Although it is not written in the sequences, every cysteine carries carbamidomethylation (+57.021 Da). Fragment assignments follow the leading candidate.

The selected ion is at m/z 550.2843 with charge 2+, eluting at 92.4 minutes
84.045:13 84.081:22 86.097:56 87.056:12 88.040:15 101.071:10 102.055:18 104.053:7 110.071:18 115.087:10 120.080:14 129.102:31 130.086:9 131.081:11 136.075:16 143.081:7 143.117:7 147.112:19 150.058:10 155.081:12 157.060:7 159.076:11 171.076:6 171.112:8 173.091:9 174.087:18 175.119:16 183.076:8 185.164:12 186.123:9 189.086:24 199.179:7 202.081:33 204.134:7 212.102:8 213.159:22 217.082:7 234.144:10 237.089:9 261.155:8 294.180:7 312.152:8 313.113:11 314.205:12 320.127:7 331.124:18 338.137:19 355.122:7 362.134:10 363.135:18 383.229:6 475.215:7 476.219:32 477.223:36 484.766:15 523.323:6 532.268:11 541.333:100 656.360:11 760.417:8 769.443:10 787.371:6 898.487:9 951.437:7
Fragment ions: 147.11 (y1 +K) | 234.14 (y2 +S) | 541.33 (y5 +PPL) | 656.36 (y6 +D) | 769.44 (y7 +I) | 898.49 (y8 +E) | 202.08 (b2 +NS) | 331.12 (b3 +E) | 129.10 (y1-18) | 130.09 (y1-17) | 523.32 (y5-18) | 313.11 (b3-18) | 87.06 (a1) | 174.09 (a2) | 84.05 (imm(E-18)) | 84.08 (imm(K-17)) | 86.10 (imm(L/I)) | 88.04 (imm(D)) | 102.06 (imm(E))
Proposed sequence: NSEIDPPLSK
Est. probability: 99%
Not ruled out: none close
Formula: C47H78N12O18 | Calculated monoisotopic mass: 1098.5557 Da | Share of listed intensity explained: 45% | Cleavages seen: 6 of 9 | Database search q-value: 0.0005 | Precursor neutral mass: 1098.554 Da

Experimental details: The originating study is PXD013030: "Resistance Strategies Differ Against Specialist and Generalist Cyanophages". Recorded for this sample: organism: Synechococcus; treatment: cyanophage infection. Enzyme used for proteolysis: trypsin. MS2 spectra: HCD, acquired on Q Exactive.